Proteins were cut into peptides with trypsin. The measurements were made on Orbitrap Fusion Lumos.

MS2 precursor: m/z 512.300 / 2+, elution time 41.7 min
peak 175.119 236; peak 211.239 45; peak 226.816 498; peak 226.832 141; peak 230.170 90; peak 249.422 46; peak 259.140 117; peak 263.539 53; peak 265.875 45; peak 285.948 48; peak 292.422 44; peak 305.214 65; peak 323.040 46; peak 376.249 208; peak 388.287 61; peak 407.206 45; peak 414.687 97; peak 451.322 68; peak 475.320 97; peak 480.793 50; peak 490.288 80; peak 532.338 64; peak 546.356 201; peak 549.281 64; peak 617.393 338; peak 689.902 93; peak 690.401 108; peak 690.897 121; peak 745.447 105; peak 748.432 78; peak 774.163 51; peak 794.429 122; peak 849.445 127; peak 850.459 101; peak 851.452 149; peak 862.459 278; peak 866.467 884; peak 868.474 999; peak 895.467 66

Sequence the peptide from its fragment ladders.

With m/z 512.300 and charge 2+, the precursor has a neutral mass of 1022.585 Da.

y series | from C-terminus | start H2O + H+ (19.018):
y1 175.119: +156.101 = R
y3 407.206: +232.087 = perhaps M + T (order unknown)
y5 549.281: +142.075 = a mass that would fit A + A
Going from the last y ion to the whole peptide (MH+): 474.31 = perhaps A + V, or G + L/I, after taking off the terminal +304.21 (order unknown)

Here is the b series, read from the N-terminus and starting from a proton (1.007):
b1 376.249: +375.242 = A with the terminal +304.21
b2 475.320: +99.071 = V
b3 546.356: +71.036 = A
b4 617.393: +71.037 = A
b5 748.432: +131.039 = M
Subtract the last b ion from the whole peptide (MH+, less water): 257.15 = perhaps R + T (order unknown)

Between the cleavages of b 748.432 and y 175.119, by the precursor mass: 101.05 = T

Matched to (+304.21)-AVAAMTR, 1022.587 Da calc.

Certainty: confident
Explained peaks:
y1 175.119
y3 407.206
y5 549.281
b1 376.249
b2 475.320
b3 546.356
b4 617.393
b5 748.432
y2-NH3 259.140
whole tag 305.214